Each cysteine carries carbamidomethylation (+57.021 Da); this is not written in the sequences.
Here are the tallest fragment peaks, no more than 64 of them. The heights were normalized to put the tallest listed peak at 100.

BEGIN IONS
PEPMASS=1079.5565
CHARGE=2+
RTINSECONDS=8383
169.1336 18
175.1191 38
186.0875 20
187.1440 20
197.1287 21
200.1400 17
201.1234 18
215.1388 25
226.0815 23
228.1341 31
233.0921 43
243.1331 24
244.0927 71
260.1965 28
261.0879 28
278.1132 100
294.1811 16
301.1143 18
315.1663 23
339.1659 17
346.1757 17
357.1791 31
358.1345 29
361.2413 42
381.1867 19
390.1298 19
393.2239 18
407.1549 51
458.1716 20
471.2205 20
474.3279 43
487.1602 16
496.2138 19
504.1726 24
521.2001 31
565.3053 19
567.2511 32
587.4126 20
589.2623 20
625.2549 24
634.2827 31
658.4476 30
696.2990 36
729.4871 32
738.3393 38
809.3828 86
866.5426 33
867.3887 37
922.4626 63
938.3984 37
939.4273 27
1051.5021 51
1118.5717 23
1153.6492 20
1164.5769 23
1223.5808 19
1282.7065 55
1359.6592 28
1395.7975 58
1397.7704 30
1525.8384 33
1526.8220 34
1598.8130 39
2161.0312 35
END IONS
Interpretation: YNENLELEDATHAAILTLK (99%)
Formula: C95H152N24O33; Precursor error: +1.4 ppm; Backbone bonds with an ion: 14 of 18; Source protein: Proteasome subunit alpha type (A0A3Q0KH81); Protein positions: 179-197; Residues the ladder does not order: Y1-N2, D9-T11, L18-K19
Assigned peaks: 278.1132: b2, 1395.7975: y13, 1282.7065: y12, 407.1549: b3, 474.3279: y4, 361.2413: y3, 866.5426: y8, 729.4871: y7, 357.1791: internal ENL, 634.2827: b5, 521.2001: b4, 658.4476: y6, 358.1345: internal NEN, 261.0879: b2-NH3, 260.1965: y2, 504.1726: b4-NH3, 1153.6492: y11, 587.4126: y5, 471.2205: internal NENL, 390.1298: b3-NH3, 381.1867: internal ATHA, 393.2239: internal HAAI, 339.1659: internal ENL-H2O

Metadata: Organism: Schistosoma mansoni. Experimental condition: material: male posterior third (back end); time: adult, 45 days after mouse infection; sex: male. Protease used: trypsin.